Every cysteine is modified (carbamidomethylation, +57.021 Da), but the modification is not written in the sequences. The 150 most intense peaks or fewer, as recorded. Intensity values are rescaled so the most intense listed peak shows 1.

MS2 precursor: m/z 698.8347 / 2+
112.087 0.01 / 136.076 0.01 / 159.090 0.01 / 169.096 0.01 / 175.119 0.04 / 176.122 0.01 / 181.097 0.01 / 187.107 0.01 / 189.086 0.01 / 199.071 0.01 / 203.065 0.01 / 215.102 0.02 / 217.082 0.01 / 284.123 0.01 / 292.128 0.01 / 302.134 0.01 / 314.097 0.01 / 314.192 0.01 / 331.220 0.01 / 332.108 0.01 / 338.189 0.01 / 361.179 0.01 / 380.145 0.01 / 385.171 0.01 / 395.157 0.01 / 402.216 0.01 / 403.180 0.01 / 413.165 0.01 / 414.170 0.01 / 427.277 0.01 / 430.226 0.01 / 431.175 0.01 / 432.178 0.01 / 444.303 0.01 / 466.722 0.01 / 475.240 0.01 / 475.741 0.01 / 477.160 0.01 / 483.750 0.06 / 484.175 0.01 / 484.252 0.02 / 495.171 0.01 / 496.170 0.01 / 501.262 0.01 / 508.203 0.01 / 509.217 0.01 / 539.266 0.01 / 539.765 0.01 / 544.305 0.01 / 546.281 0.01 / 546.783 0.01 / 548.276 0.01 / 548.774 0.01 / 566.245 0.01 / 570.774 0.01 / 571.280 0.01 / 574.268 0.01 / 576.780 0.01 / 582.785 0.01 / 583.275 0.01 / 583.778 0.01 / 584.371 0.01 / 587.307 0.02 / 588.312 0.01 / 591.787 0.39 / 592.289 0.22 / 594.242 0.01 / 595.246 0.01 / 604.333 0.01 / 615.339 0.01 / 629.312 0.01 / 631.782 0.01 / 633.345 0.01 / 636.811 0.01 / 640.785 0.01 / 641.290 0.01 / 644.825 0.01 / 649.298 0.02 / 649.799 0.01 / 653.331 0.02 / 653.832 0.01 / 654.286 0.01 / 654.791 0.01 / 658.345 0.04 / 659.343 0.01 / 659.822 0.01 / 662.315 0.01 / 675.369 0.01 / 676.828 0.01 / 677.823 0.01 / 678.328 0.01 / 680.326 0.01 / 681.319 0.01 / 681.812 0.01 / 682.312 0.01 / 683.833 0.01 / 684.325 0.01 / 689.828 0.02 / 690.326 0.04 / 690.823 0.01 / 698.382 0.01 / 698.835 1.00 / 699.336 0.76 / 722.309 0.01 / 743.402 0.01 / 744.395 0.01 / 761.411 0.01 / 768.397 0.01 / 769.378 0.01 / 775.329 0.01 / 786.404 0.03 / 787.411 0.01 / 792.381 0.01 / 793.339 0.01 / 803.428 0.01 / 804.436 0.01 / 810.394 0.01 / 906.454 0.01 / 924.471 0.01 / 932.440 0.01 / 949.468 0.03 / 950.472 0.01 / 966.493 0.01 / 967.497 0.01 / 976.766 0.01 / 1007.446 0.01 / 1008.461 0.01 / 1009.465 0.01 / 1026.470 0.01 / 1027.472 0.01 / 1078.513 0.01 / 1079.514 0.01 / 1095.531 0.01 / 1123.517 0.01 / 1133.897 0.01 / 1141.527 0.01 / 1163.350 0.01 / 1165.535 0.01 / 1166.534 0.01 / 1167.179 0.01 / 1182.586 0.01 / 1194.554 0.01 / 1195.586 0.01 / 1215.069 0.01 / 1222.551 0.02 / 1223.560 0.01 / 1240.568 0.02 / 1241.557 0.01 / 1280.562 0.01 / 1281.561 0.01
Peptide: VDSEYQACLRR
Estimated confidence: near certain, 99%
Intensity explained: 93% | Stretches of unproven order: none
Ions assigned: 112.087 imm(R-NH3), 136.076 imm(Y), 175.119 y1, 176.122 y1 isotope, 187.107 a2, 189.086 internal SE-CO, 199.071 internal SE-H2O, 203.065 internal DS, 215.102 b2, 217.082 internal SE, 284.123 b3-H2O, 292.128 internal YQ, 302.134 b3, 314.097 internal DSE-H2O, 314.192 y2-NH3, 331.220 y2, 332.108 internal DSE, 338.189 y5++, 380.145 internal SEY, 402.216 y6++, 403.180 a4, 413.165 b4-H2O, 414.170 b4-H2O isotope, 427.277 y3-NH3, 431.175 b4, 432.178 b4 isotope, 444.303 y3, 475.240 y7-NH3++, 475.741 y7-NH3++ isotope, 483.750 y7++, 484.252 y7++ isotope, 495.171 internal DSEY, 496.170 internal DSEY isotope, 501.262 internal ACLR, 508.203 internal SEYQ, 539.266 y8-H2O++, 539.765 y8-H2O++ isotope, 548.276 y8++, 548.774 y8++ isotope, 566.245 a5, 582.785 y9-H2O++, 583.275 y9-NH3++, 583.778 y9-NH3++ isotope, 587.307 y4-NH3, 588.312 y4-NH3 isotope, 591.787 y9++, 592.289 y9++ isotope, 594.242 b5, 595.246 b5 isotope, 604.333 y4, 640.785 y10-NH3++, 641.290 y10-NH3++ isotope, 649.298 y10++, 649.799 y10++ isotope, 658.345 y5-NH3, 659.343 y5-NH3 isotope, 675.369 y5, 689.828 p-H2O++, 690.326 p-NH3++, 690.823 p-NH3++ isotope, 698.835 p++, 699.336 p++ isotope, 775.329 b7-H2O, 786.404 y6-NH3, 787.411 y6-NH3 isotope, 793.339 b7, 803.428 y6, 804.436 y6 isotope, 949.468 y7-NH3, 950.472 y7-NH3 isotope, 966.493 y7, 967.497 y7 isotope, 1078.513 y8-NH3, 1079.514 y8-NH3 isotope, 1095.531 y8, 1165.535 y9-NH3, 1166.534 y9-NH3 isotope, 1194.554 a10, 1222.551 b10, 1223.560 b10 isotope, 1280.562 y10-NH3, 1281.561 y10-NH3 isotope

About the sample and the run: The sample: run type: standard. MS2 fragmentation method: HCD. The sample consists of synthetic peptides.